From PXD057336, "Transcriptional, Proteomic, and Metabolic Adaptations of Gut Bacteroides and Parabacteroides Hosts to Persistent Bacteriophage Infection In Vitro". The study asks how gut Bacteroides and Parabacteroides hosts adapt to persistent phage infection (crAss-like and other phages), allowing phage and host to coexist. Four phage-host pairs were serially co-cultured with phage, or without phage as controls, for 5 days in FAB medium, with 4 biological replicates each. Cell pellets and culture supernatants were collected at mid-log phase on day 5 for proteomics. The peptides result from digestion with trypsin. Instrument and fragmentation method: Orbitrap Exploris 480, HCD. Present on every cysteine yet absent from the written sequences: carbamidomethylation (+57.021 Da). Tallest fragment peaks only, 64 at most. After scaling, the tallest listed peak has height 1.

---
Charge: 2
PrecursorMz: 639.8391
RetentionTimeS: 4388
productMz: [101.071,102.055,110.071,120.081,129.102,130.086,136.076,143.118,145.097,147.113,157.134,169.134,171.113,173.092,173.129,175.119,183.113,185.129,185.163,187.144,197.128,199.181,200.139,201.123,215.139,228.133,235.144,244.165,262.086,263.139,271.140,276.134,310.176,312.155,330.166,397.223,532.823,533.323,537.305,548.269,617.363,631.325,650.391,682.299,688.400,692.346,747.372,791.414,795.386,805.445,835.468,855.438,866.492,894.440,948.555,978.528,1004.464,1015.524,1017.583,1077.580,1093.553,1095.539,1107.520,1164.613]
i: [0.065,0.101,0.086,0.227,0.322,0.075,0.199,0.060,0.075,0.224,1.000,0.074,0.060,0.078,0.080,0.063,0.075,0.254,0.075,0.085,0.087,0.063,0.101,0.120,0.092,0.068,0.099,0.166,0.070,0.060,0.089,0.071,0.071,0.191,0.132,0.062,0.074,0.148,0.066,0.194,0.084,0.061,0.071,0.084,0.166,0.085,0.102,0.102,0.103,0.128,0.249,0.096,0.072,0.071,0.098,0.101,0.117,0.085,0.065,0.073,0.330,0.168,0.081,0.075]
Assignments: 157.134 a2, 1093.553 y9, 129.102 y1-H2O, 185.129 b2, 147.113 y1, 136.076 imm Y, 978.528 y8, 130.086 y1-NH3, 310.176 y2, 650.391 y5, 537.305 y4
Peptide: AIDDNVLNIYK via the M+1 peak (0.80)